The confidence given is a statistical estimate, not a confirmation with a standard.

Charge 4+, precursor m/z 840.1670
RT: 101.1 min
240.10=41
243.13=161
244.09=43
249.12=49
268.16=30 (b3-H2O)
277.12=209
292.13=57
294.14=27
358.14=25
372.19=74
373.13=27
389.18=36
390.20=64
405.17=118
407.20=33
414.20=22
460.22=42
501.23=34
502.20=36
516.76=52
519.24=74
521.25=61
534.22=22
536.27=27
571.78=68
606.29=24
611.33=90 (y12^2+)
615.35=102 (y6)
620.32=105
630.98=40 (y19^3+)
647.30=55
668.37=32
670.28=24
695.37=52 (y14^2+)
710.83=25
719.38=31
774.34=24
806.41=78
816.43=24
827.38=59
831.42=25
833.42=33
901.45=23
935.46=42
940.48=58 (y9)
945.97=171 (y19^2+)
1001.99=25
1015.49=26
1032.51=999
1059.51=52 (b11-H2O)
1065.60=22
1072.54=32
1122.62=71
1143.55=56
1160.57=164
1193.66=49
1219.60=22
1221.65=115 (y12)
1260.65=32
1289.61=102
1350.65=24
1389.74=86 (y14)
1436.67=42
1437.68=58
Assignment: ATLPQYASSASVYQPEMGSPAPAITSHPGVTNK 0.60

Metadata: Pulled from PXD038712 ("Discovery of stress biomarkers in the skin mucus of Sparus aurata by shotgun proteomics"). This one is from Sparus aurata. Sample conditions: material: skin mucus; treatment: hypoxia. Digested with trypsin. Mass spectrometer used: Q Exactive.